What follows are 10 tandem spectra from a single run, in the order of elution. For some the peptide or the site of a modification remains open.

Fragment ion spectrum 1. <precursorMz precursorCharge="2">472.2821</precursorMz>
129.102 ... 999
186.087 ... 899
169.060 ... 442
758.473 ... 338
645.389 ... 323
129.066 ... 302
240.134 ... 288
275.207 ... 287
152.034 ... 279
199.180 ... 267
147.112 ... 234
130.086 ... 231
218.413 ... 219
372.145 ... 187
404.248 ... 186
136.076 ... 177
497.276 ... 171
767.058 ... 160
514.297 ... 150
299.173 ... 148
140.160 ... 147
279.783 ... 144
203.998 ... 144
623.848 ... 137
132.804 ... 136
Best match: ANIEQLKK
Match probability: 0.95
Mods: none | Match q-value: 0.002
Peak annotations: 129.102 is y1-H2O, 130.086 is y1-NH3, 147.112 is y1, 169.060 is b2-NH3, 186.087 is b2, 275.207 is y2, 299.173 is b3, 645.389 is y5, 758.473 is y6

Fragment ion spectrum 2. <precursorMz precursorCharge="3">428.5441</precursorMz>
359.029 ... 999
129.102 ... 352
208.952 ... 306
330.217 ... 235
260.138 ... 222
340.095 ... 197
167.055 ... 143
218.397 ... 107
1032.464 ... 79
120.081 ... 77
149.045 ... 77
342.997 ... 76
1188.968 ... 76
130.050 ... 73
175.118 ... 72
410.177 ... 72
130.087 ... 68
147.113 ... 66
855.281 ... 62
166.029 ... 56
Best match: no reliable match

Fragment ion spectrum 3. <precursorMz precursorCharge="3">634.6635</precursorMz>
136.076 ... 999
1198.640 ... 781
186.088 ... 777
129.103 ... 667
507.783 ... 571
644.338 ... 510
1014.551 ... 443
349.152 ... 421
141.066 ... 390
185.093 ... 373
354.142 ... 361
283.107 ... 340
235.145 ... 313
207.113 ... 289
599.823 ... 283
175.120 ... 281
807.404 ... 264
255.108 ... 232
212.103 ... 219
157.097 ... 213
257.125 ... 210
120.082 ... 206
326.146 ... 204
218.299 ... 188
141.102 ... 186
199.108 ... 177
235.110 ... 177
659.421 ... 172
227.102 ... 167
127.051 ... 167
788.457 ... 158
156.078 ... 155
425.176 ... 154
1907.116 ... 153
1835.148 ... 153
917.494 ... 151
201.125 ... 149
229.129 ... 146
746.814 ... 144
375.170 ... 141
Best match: GGAANAYVPSPEEEKKVR
Match probability: 0.90
Mods: none | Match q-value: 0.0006
Peak annotations: 136.076 is imm(Y), 157.097 is internal PS-CO, 175.120 is y1, 185.093 is internal PS, 186.088 is b3, 199.108 is internal PE-CO, 207.113 is internal AY-CO, 227.102 is internal PE, 229.129 is a4, 235.110 is internal AY, 257.125 is b4, 349.152 is internal NAY, 354.142 is b5-NH3, 425.176 is b6-NH3, 507.783 is y8²⁺, 599.823 is y10²⁺, 659.421 is y5, 788.457 is y6, 917.494 is y7, 1014.551 is y8, 1198.640 is y10

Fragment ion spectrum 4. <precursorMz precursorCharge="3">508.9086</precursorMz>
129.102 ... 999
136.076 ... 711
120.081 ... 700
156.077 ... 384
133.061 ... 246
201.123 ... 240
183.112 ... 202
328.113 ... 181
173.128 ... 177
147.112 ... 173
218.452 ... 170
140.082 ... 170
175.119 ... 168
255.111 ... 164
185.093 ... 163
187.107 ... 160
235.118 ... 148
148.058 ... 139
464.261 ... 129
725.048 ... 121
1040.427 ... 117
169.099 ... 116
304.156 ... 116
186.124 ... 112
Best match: not identified

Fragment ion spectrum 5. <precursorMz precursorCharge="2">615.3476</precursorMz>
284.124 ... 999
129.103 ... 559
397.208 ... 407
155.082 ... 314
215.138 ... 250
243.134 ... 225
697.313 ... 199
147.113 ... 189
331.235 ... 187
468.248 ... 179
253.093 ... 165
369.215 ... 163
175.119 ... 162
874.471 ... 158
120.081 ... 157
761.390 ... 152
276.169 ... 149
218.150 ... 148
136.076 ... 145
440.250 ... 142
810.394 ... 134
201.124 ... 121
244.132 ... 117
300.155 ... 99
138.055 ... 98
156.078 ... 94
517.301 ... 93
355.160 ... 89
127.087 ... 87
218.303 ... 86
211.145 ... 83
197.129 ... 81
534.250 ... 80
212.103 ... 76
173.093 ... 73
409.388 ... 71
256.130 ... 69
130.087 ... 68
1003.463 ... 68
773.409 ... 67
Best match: no confident match

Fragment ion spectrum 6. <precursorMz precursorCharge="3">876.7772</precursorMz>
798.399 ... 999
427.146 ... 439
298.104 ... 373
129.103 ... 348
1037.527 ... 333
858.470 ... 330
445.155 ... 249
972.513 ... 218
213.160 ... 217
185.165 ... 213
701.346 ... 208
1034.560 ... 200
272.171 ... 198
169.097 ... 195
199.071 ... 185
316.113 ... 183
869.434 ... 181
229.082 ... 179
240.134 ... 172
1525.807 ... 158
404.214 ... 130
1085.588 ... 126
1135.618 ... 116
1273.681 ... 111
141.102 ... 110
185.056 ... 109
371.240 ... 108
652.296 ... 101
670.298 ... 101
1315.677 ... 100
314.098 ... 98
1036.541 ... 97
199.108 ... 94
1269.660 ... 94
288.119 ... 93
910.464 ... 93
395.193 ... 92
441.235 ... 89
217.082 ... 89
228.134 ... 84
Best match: [+42.0106]-ADSELPVRPKPEETPAAPPAEGAEK
Match probability: 0.90
Mods: acetylation on the N-terminus | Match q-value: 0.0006 | Protein match: Aspartate--tRNA ligase, cytoplasmic (AFUA_2G02590, Q4WI99)
Peak annotations: 129.103 is y1-H2O, 141.102 is internal PA-CO, 169.097 is internal PA, 199.071 is internal SE-H2O, 199.108 is internal TP, 217.082 is internal SE, 229.082 is b2, 240.134 is internal PAA, 288.119 is a3, 298.104 is b3-H2O, 316.113 is b3, 395.193 is internal PPAE, 404.214 is y4, 427.146 is b4-H2O, 445.155 is b4, 701.346 is y7, 798.399 is y8, 869.434 is y9, 910.464 is b8, 1037.527 is y11, 1135.618 is b10

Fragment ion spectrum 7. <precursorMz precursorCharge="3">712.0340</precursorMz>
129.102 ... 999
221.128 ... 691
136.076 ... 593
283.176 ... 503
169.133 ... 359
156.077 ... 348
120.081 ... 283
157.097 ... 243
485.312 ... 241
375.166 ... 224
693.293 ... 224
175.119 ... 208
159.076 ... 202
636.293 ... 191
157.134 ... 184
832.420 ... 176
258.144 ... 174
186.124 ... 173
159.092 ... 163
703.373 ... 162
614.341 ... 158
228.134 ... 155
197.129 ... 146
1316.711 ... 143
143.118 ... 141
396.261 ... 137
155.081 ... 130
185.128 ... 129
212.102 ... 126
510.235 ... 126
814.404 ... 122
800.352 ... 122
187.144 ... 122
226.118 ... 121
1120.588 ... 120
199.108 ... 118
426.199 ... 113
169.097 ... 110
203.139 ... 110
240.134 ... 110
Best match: no peptide assigned

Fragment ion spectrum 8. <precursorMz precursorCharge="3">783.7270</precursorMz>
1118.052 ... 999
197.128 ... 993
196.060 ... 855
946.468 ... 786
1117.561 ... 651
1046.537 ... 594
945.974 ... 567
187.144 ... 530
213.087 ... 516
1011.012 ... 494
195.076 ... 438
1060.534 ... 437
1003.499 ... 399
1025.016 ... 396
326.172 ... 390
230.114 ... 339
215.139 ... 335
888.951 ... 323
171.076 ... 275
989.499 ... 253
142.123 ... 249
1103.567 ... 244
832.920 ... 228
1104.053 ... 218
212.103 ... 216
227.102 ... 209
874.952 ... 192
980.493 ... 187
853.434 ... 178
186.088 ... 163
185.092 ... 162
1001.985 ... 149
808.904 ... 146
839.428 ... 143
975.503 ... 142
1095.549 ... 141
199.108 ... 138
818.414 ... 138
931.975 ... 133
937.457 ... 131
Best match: ITEPEPTDREREPLLNSAANP
Match probability: 0.90
Mods: none | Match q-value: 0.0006
Peak annotations: 186.088 is internal AN, 187.144 is a2, 197.128 is b2-H2O, 199.108 is internal PT, 212.103 is y2-H2O, 213.087 is y2-NH3, 215.139 is b2, 227.102 is internal EP, 230.114 is y2, 326.172 is b3-H2O, 832.920 is y15-H2O²⁺, 945.974 is b16²⁺, 946.468 is y17-NH3²⁺, 980.493 is b17-H2O²⁺, 989.499 is b17²⁺, 1003.499 is y18²⁺, 1025.016 is b18²⁺, 1060.534 is b19²⁺, 1117.561 is b20²⁺

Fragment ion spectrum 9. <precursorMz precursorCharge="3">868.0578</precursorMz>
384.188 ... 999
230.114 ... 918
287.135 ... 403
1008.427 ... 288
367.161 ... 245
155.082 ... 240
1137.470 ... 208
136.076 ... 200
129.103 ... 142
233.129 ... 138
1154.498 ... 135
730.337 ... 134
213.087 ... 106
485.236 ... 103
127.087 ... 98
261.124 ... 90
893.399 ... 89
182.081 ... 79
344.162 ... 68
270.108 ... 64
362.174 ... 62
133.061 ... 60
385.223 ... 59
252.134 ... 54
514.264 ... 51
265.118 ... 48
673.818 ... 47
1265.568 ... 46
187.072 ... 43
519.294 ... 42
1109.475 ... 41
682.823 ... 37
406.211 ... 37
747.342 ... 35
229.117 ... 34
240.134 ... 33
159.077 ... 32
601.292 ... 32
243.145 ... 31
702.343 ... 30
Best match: unidentified

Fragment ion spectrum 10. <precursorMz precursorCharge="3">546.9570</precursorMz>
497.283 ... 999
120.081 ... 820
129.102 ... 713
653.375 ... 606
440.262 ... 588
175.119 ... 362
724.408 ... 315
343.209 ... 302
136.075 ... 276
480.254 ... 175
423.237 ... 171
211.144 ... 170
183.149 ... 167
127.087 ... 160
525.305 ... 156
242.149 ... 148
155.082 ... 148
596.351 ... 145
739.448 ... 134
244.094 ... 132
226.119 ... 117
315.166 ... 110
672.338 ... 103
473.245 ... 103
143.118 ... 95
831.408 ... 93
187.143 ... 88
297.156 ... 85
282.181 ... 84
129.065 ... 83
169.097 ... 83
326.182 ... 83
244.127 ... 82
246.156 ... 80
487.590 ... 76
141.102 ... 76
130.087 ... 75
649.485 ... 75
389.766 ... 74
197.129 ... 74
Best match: DKAPLFNEAGVGPPAR
Match probability: 0.99
Mods: none | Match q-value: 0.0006 | Protein match: Hydrophobic surface binding protein A (NFIA_004090, A1DK14)
Peak annotations: 120.081 is imm(F), 127.087 is internal GP-CO, 129.065 is internal AG, 141.102 is internal AP-CO, 155.082 is internal GP, 169.097 is internal AP, 175.119 is y1, 183.149 is internal PL-CO, 211.144 is internal PL, 226.119 is b2-H2O, 244.094 is internal NE, 244.127 is b2, 246.156 is y2, 282.181 is internal APL, 297.156 is b3-H2O, 315.166 is b3, 326.182 is y3-NH3, 343.209 is y3, 423.237 is y4-NH3, 440.262 is y4, 480.254 is y5-NH3, 497.283 is y5, 525.305 is b5, 596.351 is y6, 653.375 is y7, 672.338 is internal PLFNEA, 724.408 is y8

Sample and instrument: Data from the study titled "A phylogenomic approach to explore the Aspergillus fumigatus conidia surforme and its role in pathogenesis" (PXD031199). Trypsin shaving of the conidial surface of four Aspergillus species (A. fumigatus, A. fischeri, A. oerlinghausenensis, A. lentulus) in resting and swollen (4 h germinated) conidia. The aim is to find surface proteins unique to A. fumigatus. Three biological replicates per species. Recorded for this sample: material: conidial surface peptides (trypsin shaving); medium: potato dextrose agar. Digestion protease: trypsin. Tandem mass spectra were obtained on Q Exactive HF.